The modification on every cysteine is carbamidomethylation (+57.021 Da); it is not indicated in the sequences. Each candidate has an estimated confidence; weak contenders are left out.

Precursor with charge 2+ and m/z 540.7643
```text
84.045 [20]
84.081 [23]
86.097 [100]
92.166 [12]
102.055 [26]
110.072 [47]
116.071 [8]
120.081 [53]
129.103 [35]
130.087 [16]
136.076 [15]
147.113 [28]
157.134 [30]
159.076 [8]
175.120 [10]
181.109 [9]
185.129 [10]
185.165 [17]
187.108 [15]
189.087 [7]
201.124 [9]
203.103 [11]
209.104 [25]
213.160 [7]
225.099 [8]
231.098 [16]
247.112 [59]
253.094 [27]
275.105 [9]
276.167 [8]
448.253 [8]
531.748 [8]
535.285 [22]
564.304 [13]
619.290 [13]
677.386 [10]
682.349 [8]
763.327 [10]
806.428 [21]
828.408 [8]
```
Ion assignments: 147.11 y_1, 828.41 y_6, 253.09 b_2, 129.10 y_1-H2O, 130.09 y_1-NH3, 225.10 a_2, 531.75 parent-H2O++, 84.05 Imm-E-H2O, 84.08 Imm-K-NH3, 86.10 Imm-L/I, 102.06 Imm-E, 110.07 Imm-H, 120.08 Imm-F, 136.08 Imm-Y
First choice: DHYLEFEK, fair, 80%
Precursor neutral mass: 1079.514 Da

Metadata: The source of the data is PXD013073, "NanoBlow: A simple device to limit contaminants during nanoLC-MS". Origin (species): Mus musculus. Protease for the digest: trypsin. Instrument = Q Exactive; fragmentation = HCD.